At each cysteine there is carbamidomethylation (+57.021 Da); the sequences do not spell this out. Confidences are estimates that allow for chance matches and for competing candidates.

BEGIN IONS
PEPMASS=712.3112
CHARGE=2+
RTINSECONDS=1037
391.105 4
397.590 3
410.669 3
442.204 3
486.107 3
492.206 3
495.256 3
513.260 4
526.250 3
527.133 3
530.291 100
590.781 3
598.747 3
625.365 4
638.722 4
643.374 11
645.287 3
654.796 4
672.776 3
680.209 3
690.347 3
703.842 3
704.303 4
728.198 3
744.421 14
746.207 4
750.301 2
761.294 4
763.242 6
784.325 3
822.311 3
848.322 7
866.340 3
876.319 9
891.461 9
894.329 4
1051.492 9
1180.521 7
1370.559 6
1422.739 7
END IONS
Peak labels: 513.260 y5-NH3; 526.250 y9^2+; 530.291 y5; 590.781 y10^2+; 625.365 y6-H2O; 643.374 y6; 654.796 y11^2+; 680.209 b5; 744.421 y7; 763.242 b6-H2O; 866.340 a7; 876.319 b7-H2O; 891.461 y8; 894.329 b7; 1051.492 y9; 1180.521 y10
Peptide call: DQECM(ox)TIPANTK
Conf.: almost certain, 99%
Modified residues: oxidation on M5
Molecular formula: C56H94N16O23S2
Theoretical neutral mass: 1422.6119 Da
Precursor error: -2.9 ppm
Explained intensity: 69%
Cleavages seen: 7 of 11
Precursor neutral mass: 1422.608 Da
Residues whose order the peaks leave open: P8-K12

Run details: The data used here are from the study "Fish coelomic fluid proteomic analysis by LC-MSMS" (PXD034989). The digesting enzyme was trypsin. The spectra were recorded on timsTOF Pro.